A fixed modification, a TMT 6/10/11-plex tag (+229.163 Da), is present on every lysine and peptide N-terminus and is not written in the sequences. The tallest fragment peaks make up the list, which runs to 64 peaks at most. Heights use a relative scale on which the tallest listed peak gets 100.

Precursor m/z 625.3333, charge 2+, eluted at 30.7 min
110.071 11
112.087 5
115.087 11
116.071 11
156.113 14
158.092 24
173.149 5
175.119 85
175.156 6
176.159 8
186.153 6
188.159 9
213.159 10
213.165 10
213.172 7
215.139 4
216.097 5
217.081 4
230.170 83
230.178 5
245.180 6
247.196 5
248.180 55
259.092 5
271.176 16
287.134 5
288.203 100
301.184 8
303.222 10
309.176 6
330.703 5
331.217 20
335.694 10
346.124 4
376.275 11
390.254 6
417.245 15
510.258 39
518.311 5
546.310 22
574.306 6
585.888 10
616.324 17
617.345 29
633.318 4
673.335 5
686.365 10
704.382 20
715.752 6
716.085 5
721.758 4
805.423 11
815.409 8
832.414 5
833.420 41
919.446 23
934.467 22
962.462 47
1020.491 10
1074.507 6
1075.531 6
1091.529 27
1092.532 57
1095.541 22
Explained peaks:
ion	m/z
imm(R-NH3)	112.087
y1-NH3	158.092
y1	175.119
int. SQ	216.097
int. SE	217.081
cleaved tag	230.170
int. EE	259.092
y2-NH3	271.176
int. SQA	287.134
y2	288.203
a1	303.222
b1	331.217
int. SEE	346.124
a2	390.254
y3	417.245
a3	518.311
b3	546.310
parent-H2O 2+	616.324
b4	617.345
y5	633.318
b5-H2O	686.365
b5	704.382
a6	805.423
b6-H2O	815.409
y7	832.414
b6	833.420
y8	919.446
a7	934.467
b7	962.462
Sequences that fit:
1. TSQASEEIR: 0.99
Modifications: only the fixed ones; Elemental formula: C48[13C]4H89N14[15N]O20; Monoisotopic mass: 1248.6513 Da; Mass error: +0.6 ppm; Share of listed intensity explained: 61%; Bonds covered: 8 of 8; Observed mass: 1248.652 Da

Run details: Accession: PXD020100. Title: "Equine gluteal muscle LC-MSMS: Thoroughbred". This sample is of Equus caballus origin. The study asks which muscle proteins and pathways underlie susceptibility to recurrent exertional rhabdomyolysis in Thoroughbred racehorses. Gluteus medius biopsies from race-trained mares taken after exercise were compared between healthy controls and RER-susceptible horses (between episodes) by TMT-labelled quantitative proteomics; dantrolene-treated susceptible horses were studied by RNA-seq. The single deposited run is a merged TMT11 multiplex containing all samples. Recorded for this sample: strain: Thoroughbred; material: gluteus medius muscle; mixed groups: 5 RER-susceptible and 5 control horses in one TMT11 multiplex. enzyme=trypsin. Instrument: Q Exactive HF.